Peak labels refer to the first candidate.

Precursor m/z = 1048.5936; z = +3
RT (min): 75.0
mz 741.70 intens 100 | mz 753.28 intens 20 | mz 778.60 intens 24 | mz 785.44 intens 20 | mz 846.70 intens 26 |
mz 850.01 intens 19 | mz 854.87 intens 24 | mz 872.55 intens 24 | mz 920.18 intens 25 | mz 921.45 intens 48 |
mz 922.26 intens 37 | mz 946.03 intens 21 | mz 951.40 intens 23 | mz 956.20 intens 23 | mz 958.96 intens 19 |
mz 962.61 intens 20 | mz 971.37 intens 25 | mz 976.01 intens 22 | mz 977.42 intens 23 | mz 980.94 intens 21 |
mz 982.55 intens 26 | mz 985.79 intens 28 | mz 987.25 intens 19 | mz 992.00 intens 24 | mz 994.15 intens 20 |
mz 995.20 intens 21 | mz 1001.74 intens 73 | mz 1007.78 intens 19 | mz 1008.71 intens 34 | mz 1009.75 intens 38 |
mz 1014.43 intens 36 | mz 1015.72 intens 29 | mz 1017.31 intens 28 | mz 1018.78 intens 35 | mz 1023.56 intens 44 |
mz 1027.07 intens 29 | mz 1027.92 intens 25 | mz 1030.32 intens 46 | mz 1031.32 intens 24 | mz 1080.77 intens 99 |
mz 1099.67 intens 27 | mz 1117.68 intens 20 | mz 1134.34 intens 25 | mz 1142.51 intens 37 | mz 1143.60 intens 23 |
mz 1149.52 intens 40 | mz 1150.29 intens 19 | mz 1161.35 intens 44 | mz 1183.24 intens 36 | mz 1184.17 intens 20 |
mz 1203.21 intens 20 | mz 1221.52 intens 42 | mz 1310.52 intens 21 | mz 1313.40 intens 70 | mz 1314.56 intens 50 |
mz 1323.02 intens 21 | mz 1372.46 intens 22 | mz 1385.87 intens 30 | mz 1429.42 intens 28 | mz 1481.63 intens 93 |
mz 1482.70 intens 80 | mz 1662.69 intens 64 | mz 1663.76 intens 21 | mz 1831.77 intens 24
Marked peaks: 753.28 = y(7) | 921.45 = y(9) | 1117.68 = y(11) | 1313.40 = y(13) | 1481.63 = y(15) | 1001.74 = y(21)^2 | 1099.67 = y(23)^2 | 1183.24 = y(25)^2 | 1142.51 = b(12) | 1310.52 = b(14) | 1662.69 = b(18) | 1014.43 = b(22)^2 | 1221.52 = b(13)-18 | 1143.60 = b(12)+i | 1314.56 = y(13)+i | 1482.70 = y(15)+i | 1663.76 = b(18)+i
Top candidate: VQDVPAPAPAPVPAPALAPAPVPVPAPTPVPSR - very likely, 90%
Mods: none; Chemical formula: C147H235N37O39; Calculated mass: 3142.7543 Da; Intensity explained: 36%; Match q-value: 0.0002; Precursor neutral mass: 3142.759 Da; Stretches of unproven order: V1-A8, P9-A10, P11-V12, P13-A14, P15-A18, P19-A20, P21-V22, P23-V24, P25-A26, P27-R33

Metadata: For digestion, trypsin was used. Precursors were fragmented using CID. Fragment m/z values are accurate only to about 0.5.